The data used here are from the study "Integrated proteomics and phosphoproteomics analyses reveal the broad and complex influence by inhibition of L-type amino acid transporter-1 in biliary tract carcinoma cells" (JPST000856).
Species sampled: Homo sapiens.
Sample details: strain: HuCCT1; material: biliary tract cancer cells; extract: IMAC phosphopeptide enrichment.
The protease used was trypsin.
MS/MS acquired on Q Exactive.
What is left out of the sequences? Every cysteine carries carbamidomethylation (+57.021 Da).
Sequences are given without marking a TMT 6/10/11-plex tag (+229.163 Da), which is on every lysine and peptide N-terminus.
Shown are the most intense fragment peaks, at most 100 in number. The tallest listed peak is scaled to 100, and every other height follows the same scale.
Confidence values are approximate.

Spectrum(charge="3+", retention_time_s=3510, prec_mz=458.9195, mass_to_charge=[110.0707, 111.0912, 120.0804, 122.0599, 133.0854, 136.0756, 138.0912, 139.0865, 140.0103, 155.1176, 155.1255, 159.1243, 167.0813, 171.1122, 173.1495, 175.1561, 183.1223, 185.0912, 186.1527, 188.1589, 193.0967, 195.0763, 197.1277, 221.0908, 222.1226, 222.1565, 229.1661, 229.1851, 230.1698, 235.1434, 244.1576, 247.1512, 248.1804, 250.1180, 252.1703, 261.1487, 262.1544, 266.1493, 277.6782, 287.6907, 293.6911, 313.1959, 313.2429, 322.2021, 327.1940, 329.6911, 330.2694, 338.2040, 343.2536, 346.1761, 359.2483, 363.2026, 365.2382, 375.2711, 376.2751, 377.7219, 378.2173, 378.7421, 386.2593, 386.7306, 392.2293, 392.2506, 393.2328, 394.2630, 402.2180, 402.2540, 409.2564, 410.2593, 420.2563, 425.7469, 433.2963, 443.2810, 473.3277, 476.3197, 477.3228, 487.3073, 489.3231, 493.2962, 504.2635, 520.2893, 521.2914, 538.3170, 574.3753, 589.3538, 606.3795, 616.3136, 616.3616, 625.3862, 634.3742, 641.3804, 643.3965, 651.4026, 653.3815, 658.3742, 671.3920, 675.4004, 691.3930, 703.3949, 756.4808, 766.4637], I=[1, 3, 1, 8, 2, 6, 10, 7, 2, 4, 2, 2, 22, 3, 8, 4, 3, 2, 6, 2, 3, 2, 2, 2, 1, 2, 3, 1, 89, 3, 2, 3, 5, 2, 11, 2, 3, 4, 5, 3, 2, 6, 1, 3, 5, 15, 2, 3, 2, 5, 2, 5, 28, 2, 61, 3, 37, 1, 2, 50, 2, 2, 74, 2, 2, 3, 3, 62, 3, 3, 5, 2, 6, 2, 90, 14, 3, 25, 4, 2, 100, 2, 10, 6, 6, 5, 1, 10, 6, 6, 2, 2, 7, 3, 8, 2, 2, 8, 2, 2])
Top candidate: YQLS(+79.97)PTK
Confidence in the match: firm
Close rivals: none
Modified residues: phosphorylation on S4
Chemical formula: C54[13C]8H102N11[15N]2O19P
Precursor error: +0.4 ppm
Matched intensity: 54%
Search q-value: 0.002
Protein's organism: Homo sapiens
Termini: one end was not made by the enzyme
Order not shown by the fragments: none
Annotated peaks: 376.2751 y(1), 477.3228 y(2), 574.3753 y(3), 287.6907 y(3)²⁺, 393.2328 b(1), 521.2914 b(2), 634.3742 b(3), 359.2483 y(1)-NH3, 643.3965 y(4)-H3PO4, 322.2021 y(4)-H3PO4²⁺, 756.4808 y(5)-H3PO4, 378.7421 y(5)-H3PO4²⁺, 504.2635 b(2)-NH3, 616.3616 b(3)-H2O, 703.3949 b(4)-H3PO4, 365.2382 a(1), 493.2962 a(2), 606.3795 a(3), 136.0756 immonium Y, 230.1698 tag ion